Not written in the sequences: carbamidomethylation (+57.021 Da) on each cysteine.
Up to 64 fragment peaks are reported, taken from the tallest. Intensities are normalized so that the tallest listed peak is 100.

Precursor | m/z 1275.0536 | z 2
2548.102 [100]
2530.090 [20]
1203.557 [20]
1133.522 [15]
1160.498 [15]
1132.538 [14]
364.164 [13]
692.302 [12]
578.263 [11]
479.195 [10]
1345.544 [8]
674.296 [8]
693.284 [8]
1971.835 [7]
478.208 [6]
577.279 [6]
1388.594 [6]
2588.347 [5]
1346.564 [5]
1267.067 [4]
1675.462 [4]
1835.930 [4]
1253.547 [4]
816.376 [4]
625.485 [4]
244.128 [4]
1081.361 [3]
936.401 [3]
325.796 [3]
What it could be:
#1 VEDKSDAANENGDAPTEIDVNGCK via the M+1 peak (prob. 50%)
#2 VEDKSDAANENGDAPTEIDVN[Deamidated]GCK (prob. 20%)
#3 VEDKSDAANEN[Deamidated]GDAPTEIDVNGCK (prob. 15%)
From protein: Conserved repeat domain protein (Fjoh_3952, A5FCV7)
Taxon: Flavobacterium johnsoniae
Fragment matches (top candidate): y3 = 364.164, y4 = 478.208, y5 = 577.279, b6 = 674.296, y6 = 692.302, b8 = 816.376, y10 = 1132.538, y22 2+ = 1160.498, y11 = 1203.557, b13 = 1345.544, b13 13C = 1346.564, b19 = 1971.835, parent = 2548.102

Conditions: This one is from Flavobacterium johnsoniae. Experimental condition: strain: CJ1827 (streptomycin-resistant derivative of ATCC 17061); material: cell lysate; medium: Casitone Yeast Extract (CYE); extract: anti-GFP co-immunoprecipitation after DSSO cross-linking. Protein digestion was performed with trypsin. Recorded on Q Exactive Plus. Charge deconvolution was applied to those fragments whose charge was readable.